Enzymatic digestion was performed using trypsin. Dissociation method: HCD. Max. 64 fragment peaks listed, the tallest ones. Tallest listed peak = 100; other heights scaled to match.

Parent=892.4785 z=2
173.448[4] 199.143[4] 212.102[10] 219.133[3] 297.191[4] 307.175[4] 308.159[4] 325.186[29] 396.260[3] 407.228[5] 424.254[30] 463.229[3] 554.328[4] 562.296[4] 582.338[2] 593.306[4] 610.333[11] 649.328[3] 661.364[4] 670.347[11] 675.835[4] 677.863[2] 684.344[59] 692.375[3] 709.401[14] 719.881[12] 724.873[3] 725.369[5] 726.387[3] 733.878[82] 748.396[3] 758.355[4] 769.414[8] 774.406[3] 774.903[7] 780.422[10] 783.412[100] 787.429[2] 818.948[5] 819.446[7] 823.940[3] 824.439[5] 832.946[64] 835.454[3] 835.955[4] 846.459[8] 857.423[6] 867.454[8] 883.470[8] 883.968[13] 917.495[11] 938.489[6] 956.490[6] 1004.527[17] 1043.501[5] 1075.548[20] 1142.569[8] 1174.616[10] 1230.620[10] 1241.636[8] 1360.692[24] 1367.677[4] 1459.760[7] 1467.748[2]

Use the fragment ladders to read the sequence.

For precursor m/z 892.4785 and charge 2+: neutral mass 1782.942 Da.

With water plus a proton (19.018) as the starting point, the y ladder from the C-terminus reads:
y2 219.133: +200.115 = a mass that would fit L/I + S, or T + V
y ion 554.328: +335.195 = residues left unassigned
y ion 780.422: +226.094 = a mass that would fit E + P
y ion 867.454: +87.032 = S
y ion 938.489: +71.035 = A
y ion 1075.548: +137.059 = H
y ion 1174.616: +99.068 = V
y ion 1360.692: +186.076 = W
y ion 1459.760: +99.068 = V
Going from the last y ion to the whole peptide (MH+): 324.19 = residues left unassigned

b ladder, read from the N-terminal end, beginning with a proton (1.007):
b2 212.102: +211.095 = a mass that would fit N + P
b3 325.186: +113.084 = L/I
b4 424.254: +99.068 = V
b5 610.333: +186.079 = W
b6 709.401: +99.068 = V
b7 846.459: +137.058 = H
b8 917.495: +71.036 = A
b9 1004.527: +87.032 = S
b11 1230.620: +226.093 = a mass that would fit E + P
b12 1367.677: +137.057 = H

Between the cleavages of b 1367.677 and y 219.133, by the precursor mass: 198.15 = tentatively V + V

So far the sequence reads (211.095 Da)LVWVHAS(226.093 Da)H(198.15 Da)(200.115 Da), with masses in place of the unread parts. Leu and Ile weigh the same, so both are written L.

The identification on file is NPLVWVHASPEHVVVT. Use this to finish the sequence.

211.095 = NP (calculated 211.096)
226.093 = PE (calculated 226.095)
198.15 = VV (calculated 198.137)
200.115 = VT (calculated 200.116)
Its calculated mass is 1782.942 Da, and the precursor gives 1782.942.

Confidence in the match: firm
Ions assigned:
m/z 219.133: y2
m/z 554.328: y5
m/z 780.422: y7
m/z 867.454: y8
m/z 938.489: y9
m/z 1075.548: y10
m/z 1174.616: y11
m/z 1360.692: y12
m/z 1459.760: y13
m/z 835.454: y15^2+
m/z 212.102: b2
m/z 325.186: b3
m/z 424.254: b4
m/z 610.333: b5
m/z 709.401: b6
m/z 846.459: b7
m/z 917.495: b8
m/z 1004.527: b9
m/z 1230.620: b11
m/z 1367.677: b12
m/z 684.344: b12^2+
m/z 733.878: b13^2+
m/z 783.412: b14^2+
m/z 832.946: b15^2+
m/z 307.175: b3-18
m/z 308.159: b3-17
m/z 407.228: b4-17
m/z 593.306: b5-17
m/z 692.375: b6-17
m/z 675.835: b12-17^2+
m/z 724.873: b13-18^2+
m/z 725.369: b13-17^2+
m/z 774.406: b14-18^2+
m/z 774.903: b14-17^2+
m/z 823.940: b15-18^2+
m/z 824.439: b15-17^2+
m/z 297.191: a3
m/z 396.260: a4
m/z 582.338: a5
m/z 883.470: prec-18^2+
m/z 883.968: prec-17^2+
m/z 199.143: internal VV
m/z 463.229: internal PEHV
m/z 562.296: internal PEHVV
m/z 661.364: internal PEHVVV
m/z 835.955: y15^2+ M+1